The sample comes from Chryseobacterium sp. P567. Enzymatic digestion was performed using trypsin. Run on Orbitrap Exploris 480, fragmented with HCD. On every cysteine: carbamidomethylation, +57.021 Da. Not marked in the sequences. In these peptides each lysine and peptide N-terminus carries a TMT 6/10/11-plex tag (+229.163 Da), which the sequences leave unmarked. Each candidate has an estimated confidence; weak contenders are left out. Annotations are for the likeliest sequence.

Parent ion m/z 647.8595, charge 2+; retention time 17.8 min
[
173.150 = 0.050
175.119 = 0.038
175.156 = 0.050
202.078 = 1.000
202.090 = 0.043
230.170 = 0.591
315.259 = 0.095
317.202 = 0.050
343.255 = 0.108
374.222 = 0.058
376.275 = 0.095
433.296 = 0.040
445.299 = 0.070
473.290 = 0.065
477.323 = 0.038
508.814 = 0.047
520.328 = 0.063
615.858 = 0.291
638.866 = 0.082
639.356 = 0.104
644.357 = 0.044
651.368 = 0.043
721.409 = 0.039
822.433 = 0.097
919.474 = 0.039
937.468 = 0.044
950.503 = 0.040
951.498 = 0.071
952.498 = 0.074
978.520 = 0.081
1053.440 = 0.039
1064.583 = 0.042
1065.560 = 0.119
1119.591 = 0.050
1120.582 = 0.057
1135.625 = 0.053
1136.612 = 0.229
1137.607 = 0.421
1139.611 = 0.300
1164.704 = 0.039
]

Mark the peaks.
y1 376.28
y2 433.30
y3 520.33
y4 651.37
y6 822.43
y8 978.52
b1 317.20
b2 374.22
b3 473.29
b5 644.36
a3 445.30
whole tag 230.17

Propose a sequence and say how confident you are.
SGVGNMSGK, probability 90%

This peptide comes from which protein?
Co2+/Mg2+ efflux protein ApaG (apaG, A0A411DLA7, Chryseobacterium indologenes), residues 93 to 101; it is shared, with other genes numbering 2.

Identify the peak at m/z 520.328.
mz=520.328; ion=y3; description=the last 3 residues (SGK), charge 1+

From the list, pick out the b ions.
b1, b2, b3 and b5.

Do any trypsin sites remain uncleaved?
No.